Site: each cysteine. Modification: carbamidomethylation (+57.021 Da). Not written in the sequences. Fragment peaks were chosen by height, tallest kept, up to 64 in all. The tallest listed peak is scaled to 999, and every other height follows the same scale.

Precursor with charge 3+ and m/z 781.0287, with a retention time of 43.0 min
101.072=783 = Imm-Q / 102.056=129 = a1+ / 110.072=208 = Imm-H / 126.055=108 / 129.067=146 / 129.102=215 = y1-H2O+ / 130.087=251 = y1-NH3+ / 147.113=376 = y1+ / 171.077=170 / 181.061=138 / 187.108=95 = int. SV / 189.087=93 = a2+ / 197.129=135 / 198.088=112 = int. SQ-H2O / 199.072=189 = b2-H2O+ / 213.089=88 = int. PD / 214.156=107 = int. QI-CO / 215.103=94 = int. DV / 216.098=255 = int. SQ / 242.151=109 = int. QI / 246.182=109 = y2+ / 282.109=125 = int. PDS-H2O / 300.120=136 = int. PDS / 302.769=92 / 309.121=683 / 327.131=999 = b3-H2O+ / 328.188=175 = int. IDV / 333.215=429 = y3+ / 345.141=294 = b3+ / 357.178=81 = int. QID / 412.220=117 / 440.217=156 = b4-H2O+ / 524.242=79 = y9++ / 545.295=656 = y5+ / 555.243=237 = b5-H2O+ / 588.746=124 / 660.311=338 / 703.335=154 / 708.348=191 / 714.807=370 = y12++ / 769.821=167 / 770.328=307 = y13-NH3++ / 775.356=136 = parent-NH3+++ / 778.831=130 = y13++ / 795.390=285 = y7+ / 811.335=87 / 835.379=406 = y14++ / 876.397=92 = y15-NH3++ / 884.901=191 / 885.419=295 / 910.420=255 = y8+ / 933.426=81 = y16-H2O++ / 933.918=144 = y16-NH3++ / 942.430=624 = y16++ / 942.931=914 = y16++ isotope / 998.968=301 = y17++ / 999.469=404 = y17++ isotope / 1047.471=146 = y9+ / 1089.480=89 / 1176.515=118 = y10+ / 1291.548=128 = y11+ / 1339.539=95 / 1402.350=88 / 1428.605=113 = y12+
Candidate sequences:
1. ESQIDVLQHDEHDSYPDSVK	near certain
Mods: none
Error: +5.8 ppm
Matched intensity: 77%
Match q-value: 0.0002
Protein: Nectin-3 (Nectin3, A6IQW8)
Position in protein: 452-471
Residues whose order the peaks leave open: E1-Q3, D5-V6, S14-Y15, P16-D17

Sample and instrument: Organisms in this study: Mus musculus and Rattus norvegicus. Protease: trypsin. The peptide ions were fragmented by HCD.